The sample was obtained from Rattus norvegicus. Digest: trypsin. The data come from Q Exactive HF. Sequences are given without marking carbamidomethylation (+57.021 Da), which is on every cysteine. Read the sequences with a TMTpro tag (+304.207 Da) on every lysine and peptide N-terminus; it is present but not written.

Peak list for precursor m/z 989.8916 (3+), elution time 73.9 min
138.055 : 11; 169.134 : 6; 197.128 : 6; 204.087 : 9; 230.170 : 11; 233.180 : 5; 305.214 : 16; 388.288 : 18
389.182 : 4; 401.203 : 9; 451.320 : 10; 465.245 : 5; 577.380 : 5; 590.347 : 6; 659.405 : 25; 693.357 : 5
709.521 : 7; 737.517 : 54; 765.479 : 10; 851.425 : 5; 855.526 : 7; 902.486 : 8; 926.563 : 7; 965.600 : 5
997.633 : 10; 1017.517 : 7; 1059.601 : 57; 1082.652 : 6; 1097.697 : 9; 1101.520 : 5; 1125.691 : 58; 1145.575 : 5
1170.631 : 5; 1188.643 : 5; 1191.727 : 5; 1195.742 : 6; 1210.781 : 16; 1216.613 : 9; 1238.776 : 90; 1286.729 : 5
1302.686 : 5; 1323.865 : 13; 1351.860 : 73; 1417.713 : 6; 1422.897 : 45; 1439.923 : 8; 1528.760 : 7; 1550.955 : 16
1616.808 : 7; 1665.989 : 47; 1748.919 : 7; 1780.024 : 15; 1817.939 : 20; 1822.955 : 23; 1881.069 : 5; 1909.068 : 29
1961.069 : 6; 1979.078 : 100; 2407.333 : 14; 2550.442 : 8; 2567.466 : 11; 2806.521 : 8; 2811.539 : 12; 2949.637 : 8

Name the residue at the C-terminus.
D (aspartate).

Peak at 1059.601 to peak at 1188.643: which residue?
Gap of 129.042 observed, consistent with residue mass 129.043 for glutamate (E).

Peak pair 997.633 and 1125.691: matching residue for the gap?
The gap comes to 128.058. The residue that fits is glutamine (Q), residue mass 128.059.

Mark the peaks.
y4	401.203
y7 +PEK	1059.601
y8 +E	1188.643
y9 +N	1302.686
y10 +D	1417.713
y12 +AQ	1616.808
b1 +K	737.517
b3 +PY	997.633
b4 +Q	1125.691
b5 +L	1238.776
b6 +I	1351.860
b7 +A	1422.897
b8 +Q	1550.955
b9 +D	1665.989
b10 +N	1780.024
b11 +E	1909.068
b14 +PEK	2567.466
y8-H2O	1170.631
b14-NH3	2550.442
a1	709.521
a4	1097.697
a5	1210.781
a6	1323.865
a11	1881.069
internal PV-CO	169.134
internal PV	197.128
internal PYQ	389.182
internal PEK	659.405
internal PEKPV	855.526
internal PEKPVA	926.563
tag ion	305.214

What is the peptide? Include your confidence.
KPYQLIAQDNEPEKPVAD [very strong]

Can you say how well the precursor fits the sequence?
Theoretical m/z 989.8918; mass error -0.2 ppm.

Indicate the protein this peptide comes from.
Excitatory amino acid transporter 1 (Slc1a3, P24942), residues 521 to 538.

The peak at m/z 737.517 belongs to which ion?
m/z 737.517 is b1: the first residue (K), charge 1+.

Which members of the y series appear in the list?
y4, y7, y8, y9, y10 and y12.